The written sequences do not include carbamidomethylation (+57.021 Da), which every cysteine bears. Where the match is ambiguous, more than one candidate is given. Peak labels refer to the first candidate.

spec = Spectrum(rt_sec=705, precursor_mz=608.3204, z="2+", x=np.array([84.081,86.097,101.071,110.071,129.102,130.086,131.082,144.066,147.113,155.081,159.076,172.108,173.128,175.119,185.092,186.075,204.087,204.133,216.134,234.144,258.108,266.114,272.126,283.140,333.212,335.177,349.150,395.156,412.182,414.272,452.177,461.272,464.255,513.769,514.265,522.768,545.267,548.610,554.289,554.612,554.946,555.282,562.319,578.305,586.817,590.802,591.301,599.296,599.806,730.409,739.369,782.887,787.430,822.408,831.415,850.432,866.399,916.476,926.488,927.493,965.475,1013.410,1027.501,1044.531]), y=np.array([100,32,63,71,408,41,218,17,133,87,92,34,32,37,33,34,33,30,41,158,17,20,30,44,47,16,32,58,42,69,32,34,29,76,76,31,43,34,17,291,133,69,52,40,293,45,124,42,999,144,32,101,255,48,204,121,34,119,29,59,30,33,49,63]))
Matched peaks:
mz,ion
147.11,y1
234.14,y2
333.21,y3
461.27,y4
562.32,y5
730.41,y7
787.43,y8
916.48,y9
1044.53,y10
522.77,y10²⁺
172.11,b1
129.10,y1-H2O
130.09,y1-NH3
216.13,y2-H2O
1027.50,y10-NH3
283.14,b2-NH3
412.18,b3-NH3
866.40,b8-NH3
965.48,b9-NH3
599.81,precursor-NH3²⁺
155.08,int(GP)
258.11,int(QE)
84.08,immonium K-NH3
101.07,immonium Q
Top hit: [+43.0058]-KQEGPATQVSK
Confidence in the match: 99%
Calculated monoisotopic mass: 1214.6255 Da
Precursor error: +0.6 ppm
Explained intensity: 52%
Protein: Treacle protein (TCOF1, Q13428)
Neutral mass: 1214.626 Da
Order not shown by the fragments: P5-A6

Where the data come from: Sample species: Homo sapiens. Sample details: strain: U2OS; treatment: untreated; time: 0 h; extract: His10-SUMO-2 conjugate purification (denaturing). The digestion used trypsin. These are HCD spectra.